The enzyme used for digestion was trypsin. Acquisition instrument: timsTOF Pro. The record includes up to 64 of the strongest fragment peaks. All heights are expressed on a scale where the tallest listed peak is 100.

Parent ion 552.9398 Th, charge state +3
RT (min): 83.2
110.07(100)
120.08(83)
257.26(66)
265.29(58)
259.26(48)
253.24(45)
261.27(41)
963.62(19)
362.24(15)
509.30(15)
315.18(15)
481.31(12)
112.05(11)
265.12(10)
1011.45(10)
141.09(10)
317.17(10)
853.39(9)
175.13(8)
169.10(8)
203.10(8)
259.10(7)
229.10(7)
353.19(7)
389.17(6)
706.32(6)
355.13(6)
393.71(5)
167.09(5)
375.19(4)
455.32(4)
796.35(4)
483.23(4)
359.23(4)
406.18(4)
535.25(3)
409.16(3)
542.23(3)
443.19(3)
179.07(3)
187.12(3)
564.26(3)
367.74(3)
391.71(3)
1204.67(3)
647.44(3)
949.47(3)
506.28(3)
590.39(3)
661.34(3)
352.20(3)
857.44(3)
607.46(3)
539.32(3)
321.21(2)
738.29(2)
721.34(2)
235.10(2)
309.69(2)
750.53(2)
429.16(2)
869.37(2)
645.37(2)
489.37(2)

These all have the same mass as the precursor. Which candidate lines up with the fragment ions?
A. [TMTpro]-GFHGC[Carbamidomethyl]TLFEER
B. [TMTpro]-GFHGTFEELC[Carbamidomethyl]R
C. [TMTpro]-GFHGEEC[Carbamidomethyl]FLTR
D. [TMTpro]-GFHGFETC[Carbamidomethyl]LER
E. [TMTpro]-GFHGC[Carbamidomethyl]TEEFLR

The answer is B, [TMTpro]-GFHGTFEELC[Carbamidomethyl]R. Number of matched b and y ions: 4 for A, 6 for B, 4 for C, 4 for D and 4 for E.

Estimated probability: 0.98
Ion assignments:
706.32: y5
853.39: y6
1011.45: y8
362.24: b1
509.30: b2
352.20: b4^2
393.71: b5-H2O^2
481.31: a2
110.07: imm H
120.08: imm F